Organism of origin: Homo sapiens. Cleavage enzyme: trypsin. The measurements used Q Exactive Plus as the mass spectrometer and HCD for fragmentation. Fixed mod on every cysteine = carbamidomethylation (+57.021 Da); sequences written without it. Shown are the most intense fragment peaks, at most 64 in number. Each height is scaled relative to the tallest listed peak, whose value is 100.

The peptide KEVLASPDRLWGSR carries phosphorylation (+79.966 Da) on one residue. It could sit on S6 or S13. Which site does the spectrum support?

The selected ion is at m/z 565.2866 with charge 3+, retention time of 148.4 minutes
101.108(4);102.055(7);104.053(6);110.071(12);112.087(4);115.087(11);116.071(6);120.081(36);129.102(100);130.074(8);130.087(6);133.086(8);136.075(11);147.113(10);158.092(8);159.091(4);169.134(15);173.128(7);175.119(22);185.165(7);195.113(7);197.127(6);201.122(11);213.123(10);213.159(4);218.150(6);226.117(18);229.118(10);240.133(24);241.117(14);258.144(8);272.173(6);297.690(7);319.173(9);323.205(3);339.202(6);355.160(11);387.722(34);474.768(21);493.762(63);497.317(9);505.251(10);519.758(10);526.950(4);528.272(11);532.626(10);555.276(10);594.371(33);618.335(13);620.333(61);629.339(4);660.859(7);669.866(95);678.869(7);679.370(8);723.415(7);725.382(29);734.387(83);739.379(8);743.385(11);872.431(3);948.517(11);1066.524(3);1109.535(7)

Assigned site S6: KEVLAS(ph)PDRLWGSR. On the basis of y6^2+ at 387.722, y8^2+ at 493.762 and y5 at 618.335, the site that fits is S6, not S13.

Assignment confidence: very high, 99%
Annotation:
- 101.108: a1
- 102.055: imm(E)
- 112.087: imm(R-17)
- 158.092: y1-17
- 159.091: imm(W)
- 175.119: y1
- 185.165: internal-VL-28
- 201.122: internal-EV-28
- 213.159: internal-VL
- 229.118: internal-EV
- 240.133: b2-18
- 241.117: b2-17
- 258.144: b2
- 319.173: y3
- 339.202: b3-18
- 387.722: y6^2+
- 493.762: y8^2+
- 505.251: y4
- 528.272: y9-98^2+
- 532.626: prec-98^3+
- 618.335: y5
- 620.333: y11-98^2+
- 669.866: y12-98^2+
- 734.387: y13-98^2+
- 872.431: y7-17